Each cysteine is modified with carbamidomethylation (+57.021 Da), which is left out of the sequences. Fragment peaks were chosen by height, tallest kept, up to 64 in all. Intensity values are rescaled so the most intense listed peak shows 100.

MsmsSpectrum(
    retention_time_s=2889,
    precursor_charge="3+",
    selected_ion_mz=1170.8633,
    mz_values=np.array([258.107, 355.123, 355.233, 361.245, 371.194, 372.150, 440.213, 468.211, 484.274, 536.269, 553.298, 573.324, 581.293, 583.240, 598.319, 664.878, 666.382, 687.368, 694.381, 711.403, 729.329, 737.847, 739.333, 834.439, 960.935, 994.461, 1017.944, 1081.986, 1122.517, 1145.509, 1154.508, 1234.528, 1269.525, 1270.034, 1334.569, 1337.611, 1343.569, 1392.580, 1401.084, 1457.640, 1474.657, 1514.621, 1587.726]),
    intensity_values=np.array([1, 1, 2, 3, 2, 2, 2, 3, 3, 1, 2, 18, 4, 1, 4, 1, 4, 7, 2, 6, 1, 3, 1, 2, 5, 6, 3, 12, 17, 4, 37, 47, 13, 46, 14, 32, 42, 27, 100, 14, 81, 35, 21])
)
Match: ILQENIDFACGSGADCTAIHTNGACFNPDTIK
ID confidence: 0.90
Lower-ranked matches: none
Molecular formula: C147H228N42O52S3
Mass error: +0.9 ppm
Observed mass: 3509.568 Da
Order not shown by the fragments: I1-Q3, D7-F8, A9-S12, G13-A14, D15-I19, T21-N22, G23-A24, P28-D29, T30-K32
Matched peaks: 355.233: b3 | 361.245: y3 | 371.194: int LQE | 372.150: int QEN | 484.274: b4 | 573.324: y5 | 581.293: b5-NH3 | 598.319: b5 | 687.368: y6 | 694.381: b6-NH3 | 711.403: b6 | 729.329: y13-NH3++ | 737.847: y13++ | 834.439: y7 | 994.461: y8 | 1017.944: y18++ | 1081.986: y20++ | 1122.517: y10 | 1145.509: y22-NH3++ | 1269.525: y24++ | 1334.569: y25-NH3++ | 1337.611: y12 | 1457.640: y13-NH3 | 1474.657: y13

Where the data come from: The digest was prepared with trypsin. Instrument = Q Exactive.